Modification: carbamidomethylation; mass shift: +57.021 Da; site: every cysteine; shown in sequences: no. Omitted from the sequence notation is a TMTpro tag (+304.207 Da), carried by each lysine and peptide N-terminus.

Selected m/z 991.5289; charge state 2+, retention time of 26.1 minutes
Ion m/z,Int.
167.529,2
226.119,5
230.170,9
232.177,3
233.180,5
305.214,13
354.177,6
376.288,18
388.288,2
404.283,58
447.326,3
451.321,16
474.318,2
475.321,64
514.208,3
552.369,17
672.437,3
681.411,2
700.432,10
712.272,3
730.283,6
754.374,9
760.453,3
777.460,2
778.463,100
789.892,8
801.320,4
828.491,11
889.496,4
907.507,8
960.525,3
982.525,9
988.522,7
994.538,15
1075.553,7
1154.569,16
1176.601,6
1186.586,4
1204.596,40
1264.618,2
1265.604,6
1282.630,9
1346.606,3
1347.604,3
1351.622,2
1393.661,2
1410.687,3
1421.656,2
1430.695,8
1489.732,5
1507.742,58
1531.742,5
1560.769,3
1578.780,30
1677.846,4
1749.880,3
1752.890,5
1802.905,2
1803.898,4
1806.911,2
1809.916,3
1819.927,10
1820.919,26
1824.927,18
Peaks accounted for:
internal PQ	226.119
whole tag	305.214
internal PQQ	354.177
a1	376.288
b1	404.283
a2	447.326
y1	451.321
b2	475.321
internal PQQC	514.208
y2	552.369
a4	672.437
y3	681.411
b4	700.432
internal PQQCSE	730.283
y10²⁺	754.374
y4-H2O	760.453
y4	778.463
y11²⁺	789.892
b5	828.491
y5-H2O	889.496
y5	907.507
a6	960.525
prec-H2O²⁺	982.525
b6	988.522
y6	994.538
b7	1075.553
y7	1154.569
a8	1176.601
b8-H2O	1186.586
b8	1204.596
y8-H2O	1264.618
y8-NH3	1265.604
y8	1282.630
y9-NH3	1393.661
y9	1410.687
b10	1430.695
y10-H2O	1489.732
y10	1507.742
b11	1531.742
y11-H2O	1560.769
y11	1578.780
Leading candidate: VAPQQCSEPETK, probability 99%
Theoretical neutral mass: 1981.0436 Da; Precursor error: -0.2 ppm; Cleavages seen: 11 of 11; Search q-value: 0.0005; Source protein: Rab-like protein 6 (Rabl6, Q5U3K5); Location: 496-507; Species: Mus musculus

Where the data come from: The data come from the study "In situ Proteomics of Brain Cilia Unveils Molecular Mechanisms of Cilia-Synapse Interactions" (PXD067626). The analysed material came from Mus musculus. The sample: extract: streptavidin-enriched biotinylated proteins; fraction: fraction 4. The peptides come from proteins digested with trypsin. Fragmentation mode: HCD.